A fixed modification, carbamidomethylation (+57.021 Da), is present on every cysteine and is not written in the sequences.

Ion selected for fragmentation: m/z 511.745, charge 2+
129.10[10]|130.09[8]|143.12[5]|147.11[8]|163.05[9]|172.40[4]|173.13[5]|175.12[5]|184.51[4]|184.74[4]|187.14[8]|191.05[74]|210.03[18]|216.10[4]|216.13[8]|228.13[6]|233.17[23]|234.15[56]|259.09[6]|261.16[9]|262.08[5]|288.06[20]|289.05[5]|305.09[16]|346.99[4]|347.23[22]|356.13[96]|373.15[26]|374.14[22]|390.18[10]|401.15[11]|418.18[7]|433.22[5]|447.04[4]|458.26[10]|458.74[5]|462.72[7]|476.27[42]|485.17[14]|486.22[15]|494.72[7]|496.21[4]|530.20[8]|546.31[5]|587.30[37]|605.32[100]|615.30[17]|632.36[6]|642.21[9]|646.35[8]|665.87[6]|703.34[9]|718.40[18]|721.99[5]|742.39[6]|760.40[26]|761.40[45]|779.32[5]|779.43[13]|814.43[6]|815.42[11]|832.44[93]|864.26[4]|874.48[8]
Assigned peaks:
147.11,y1 +K
234.15,y2 +S
347.23,y3 +I
476.27,y4 +E
605.32,y5 +E
718.40,y6 +I
832.44,y7 +N
191.05,b1 +(+43.01)-M(+15.99)
305.09,b2 +N
418.18,b3 +I
129.10,y1-H2O
130.09,y1-NH3
216.13,y2-H2O
458.26,y4-H2O
587.30,y5-H2O
814.43,y7-H2O
815.42,y7-NH3
288.06,b2-NH3
401.15,b3-NH3
530.20,b4-NH3
163.05,a1
390.18,a3
228.13,NI internal
259.09,EE internal
486.22,NIEE internal
First choice: (+43.01)-M(+15.99)NIEEISK 90%
Explained intensity: 57%
Protein: Elongation factor P (efp, A0A916P4W4)
Position in protein: 1-8
Protein's organism: Dehalococcoides mccartyi
Stretches of unproven order: none

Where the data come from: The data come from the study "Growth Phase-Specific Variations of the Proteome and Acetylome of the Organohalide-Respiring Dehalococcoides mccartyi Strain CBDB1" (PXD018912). The analysed material came from Dehalococcoides mccartyi CBDB1. The sample: strain: CBDB1; material: cells; medium: carbonate-buffered synthetic medium with acetate, hydrogen and 1,2,3-trichlorobenzene. For digestion, trypsin was used.